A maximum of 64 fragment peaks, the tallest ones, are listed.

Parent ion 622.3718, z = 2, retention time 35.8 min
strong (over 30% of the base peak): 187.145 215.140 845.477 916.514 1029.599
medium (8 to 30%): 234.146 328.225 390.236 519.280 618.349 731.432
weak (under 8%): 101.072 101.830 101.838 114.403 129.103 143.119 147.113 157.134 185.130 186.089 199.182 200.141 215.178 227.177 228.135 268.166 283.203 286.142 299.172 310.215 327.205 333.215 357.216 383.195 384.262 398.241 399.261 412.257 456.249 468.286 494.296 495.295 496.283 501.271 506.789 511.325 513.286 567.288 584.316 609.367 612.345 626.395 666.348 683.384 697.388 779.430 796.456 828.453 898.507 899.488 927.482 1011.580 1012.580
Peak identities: 129.103: y1-H2O, 147.113: y1, 157.134: int. LA-CO, 185.130: int. LA, 186.089: int. AN, 187.145: a2, 199.182: int. LL-CO, 200.141: int. NL-CO, 215.140: b2, 227.177: int. LL, 228.135: int. NL, 234.146: y2, 286.142: int. VEG, 299.172: int. LAN, 310.215: b3-H2O, 327.205: int. NLV, 328.225: b3, 333.215: y3, 357.216: y7-H2O 2+, 390.236: y4, 398.241: int. ANLV, 399.261: b4, 412.257: int. LLAN, 456.249: int. NLVE, 495.295: b5-H2O, 496.283: b5-NH3, 501.271: y5-H2O, 506.789: y10-NH3 2+, 519.280: y5, 609.367: b6-NH3, 618.349: y6, 626.395: b6, 731.432: y7, 828.453: y8-NH3, 845.477: y8, 898.507: y9-H2O, 899.488: y9-NH3, 916.514: y9, 1011.580: y10-H2O, 1012.580: y10-NH3, 1029.599: y10
Best hit: TLLANLVEGVSK
Posterior probability: 99%
Elemental formula: C55H98N14O18; Monoisotopic mass: 1242.7184 Da; Precursor error: +8.6 ppm; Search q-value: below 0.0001; From protein: Large ribosomal subunit protein uL6 (rplF, A0A4P6HSQ8); Position in protein: 70-81; Precursor neutral mass: 1242.729 Da

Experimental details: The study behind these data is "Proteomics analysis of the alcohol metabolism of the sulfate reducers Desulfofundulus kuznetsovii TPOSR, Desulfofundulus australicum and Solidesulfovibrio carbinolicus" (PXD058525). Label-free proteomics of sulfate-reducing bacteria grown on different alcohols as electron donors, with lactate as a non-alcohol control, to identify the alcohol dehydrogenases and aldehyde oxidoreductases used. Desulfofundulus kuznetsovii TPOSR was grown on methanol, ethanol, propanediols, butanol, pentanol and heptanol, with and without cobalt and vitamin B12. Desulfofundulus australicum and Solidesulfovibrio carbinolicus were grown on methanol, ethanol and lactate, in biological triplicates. Experimental condition: material: cells; genotype: wild type; treatment: electron donor: ethanol; dose: 20 mM; medium: sulfate basal medium with cobalt and vitamin B12; time: mid-exponential phase. Peptides were generated by digestion with trypsin. The mass spectrometer used was Orbitrap Exploris 480, with HCD as the fragmentation method.